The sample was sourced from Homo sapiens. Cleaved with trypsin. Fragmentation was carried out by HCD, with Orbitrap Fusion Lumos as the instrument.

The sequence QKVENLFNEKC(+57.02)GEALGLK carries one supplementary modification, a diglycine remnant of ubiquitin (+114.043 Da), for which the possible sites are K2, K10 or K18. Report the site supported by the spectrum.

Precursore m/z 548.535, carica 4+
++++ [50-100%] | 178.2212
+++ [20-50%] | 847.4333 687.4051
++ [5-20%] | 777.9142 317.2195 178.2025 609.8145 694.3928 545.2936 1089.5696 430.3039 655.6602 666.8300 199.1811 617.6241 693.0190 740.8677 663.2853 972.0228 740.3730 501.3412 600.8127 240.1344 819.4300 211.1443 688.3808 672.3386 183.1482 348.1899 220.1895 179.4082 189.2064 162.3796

The modification must be on K10, not on K2, to fit y9 2+ at 545.2936, y11 2+ at 666.8300 and y9 at 1089.5696. Modification at K10 explains y3 at 317.2195, y7 at 687.4051 and y8 at 847.4333; modification at K18 does not. Site = K10; peptide = QKVENLFNEK(+114.04)C(+57.02)GEALGLK.

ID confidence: high
Labelled peaks:
| m/z | ion |
|---|---|
| 240.1344 | b2-NH3 |
| 317.2195 | y3 |
| 348.1899 | b6-NH3 2+ |
| 430.3039 | y4 |
| 501.3412 | y5 |
| 545.2936 | y9 2+ |
| 600.8127 | y10-H2O 2+ |
| 609.8145 | y10 2+ |
| 666.8300 | y11 2+ |
| 687.4051 | y7 |
| 694.3928 | b6-H2O |
| 740.3730 | y12 2+ |
| 847.4333 | y8 |
| 1089.5696 | y9 |